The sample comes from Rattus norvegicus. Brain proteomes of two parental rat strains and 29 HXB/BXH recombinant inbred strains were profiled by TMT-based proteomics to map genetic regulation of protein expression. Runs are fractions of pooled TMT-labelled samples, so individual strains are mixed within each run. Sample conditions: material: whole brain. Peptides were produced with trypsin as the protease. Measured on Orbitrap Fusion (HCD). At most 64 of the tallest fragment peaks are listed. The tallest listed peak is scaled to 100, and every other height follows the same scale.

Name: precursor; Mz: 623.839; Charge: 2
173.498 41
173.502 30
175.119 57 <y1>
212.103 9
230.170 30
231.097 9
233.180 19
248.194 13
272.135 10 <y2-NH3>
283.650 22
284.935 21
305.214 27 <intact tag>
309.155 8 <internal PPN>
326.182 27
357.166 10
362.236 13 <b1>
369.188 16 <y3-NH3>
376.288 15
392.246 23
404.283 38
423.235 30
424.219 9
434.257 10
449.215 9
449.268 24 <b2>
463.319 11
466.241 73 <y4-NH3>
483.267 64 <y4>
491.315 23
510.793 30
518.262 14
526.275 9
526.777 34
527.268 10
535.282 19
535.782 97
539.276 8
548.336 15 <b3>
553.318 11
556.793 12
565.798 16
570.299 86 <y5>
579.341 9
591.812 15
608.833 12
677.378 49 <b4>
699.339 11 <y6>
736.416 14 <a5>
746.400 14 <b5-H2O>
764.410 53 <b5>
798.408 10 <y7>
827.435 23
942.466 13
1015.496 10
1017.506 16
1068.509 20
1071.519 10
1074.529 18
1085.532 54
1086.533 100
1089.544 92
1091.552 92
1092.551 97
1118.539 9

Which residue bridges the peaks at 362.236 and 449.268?
Gap 87.032: serine (S), residue mass 87.032.

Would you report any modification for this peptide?
Yes, specifically a TMTpro tag on the N-terminus.

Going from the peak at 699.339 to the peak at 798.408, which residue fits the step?
Taking the difference yields 99.069, in agreement with valine (V), residue mass 99.068.

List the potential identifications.
(+304.21)-GSVESPPNR
Conf.: secure

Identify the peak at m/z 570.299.
Identity of m/z 570.299: y5 - the last 5 residues (SPPNR), charge 1+.

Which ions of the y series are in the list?
y1, y4, y5, y6 and y7.